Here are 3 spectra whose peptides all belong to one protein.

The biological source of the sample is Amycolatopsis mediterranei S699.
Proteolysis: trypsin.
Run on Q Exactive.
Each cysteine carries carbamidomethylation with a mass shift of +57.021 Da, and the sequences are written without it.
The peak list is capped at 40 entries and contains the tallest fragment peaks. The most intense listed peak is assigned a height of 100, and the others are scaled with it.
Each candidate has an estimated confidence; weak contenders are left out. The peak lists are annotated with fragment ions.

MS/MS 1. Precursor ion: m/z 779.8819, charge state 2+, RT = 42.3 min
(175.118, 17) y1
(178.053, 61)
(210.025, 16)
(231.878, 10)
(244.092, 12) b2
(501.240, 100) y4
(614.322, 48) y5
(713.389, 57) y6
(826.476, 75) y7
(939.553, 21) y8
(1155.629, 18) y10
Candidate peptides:
1. NECDTLIVIPNDR [near certain, 99%]

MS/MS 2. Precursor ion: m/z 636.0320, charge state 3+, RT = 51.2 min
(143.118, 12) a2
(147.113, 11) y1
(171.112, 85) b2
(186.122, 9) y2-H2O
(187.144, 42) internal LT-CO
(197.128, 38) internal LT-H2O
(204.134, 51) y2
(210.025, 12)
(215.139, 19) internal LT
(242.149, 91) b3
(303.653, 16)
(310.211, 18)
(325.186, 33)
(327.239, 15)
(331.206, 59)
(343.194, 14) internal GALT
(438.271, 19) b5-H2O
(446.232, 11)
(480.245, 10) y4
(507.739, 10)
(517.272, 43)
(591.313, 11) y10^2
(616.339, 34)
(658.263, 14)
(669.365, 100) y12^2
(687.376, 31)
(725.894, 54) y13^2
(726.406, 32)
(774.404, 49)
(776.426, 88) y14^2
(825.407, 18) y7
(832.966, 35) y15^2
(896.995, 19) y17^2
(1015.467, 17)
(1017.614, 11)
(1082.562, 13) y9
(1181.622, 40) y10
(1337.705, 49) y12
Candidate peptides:
1. LGALTIGVVTRPFTFEGK [near certain, 99%]
Looks chimeric with: QFFDHPLFVSAVADGVR (3+, m/z 635.66): 331.206 y3 | 446.232 y4 | 517.272 y5 | 616.339 y6 | 687.376 y7 | 774.404 y8

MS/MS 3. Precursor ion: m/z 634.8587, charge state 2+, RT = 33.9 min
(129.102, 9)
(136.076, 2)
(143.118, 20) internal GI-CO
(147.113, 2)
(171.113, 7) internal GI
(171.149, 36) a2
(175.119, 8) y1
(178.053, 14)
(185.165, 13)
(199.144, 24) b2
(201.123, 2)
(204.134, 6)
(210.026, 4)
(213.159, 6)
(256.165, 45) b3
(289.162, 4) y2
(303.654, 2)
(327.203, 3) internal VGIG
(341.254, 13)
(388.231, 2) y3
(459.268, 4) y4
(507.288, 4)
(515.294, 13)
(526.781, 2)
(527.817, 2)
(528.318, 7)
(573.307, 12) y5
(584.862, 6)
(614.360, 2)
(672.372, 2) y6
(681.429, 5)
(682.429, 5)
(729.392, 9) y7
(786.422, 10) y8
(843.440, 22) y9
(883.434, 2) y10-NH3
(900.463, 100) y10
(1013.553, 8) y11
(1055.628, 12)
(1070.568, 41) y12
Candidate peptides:
1. VVGIGGGGVNAVNR [near certain, 99%]

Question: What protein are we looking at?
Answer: Cell division protein FtsZ (ftsZ, A0A9R0NVP3).

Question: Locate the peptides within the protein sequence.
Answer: VVGIGGGGVNAVNR (13-26), LGALTIGVVTRPFTFEGK (121-138), NECDTLIVIPNDR (153-165).

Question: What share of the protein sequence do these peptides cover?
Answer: Coverage: 45 of 434 residues, 10%.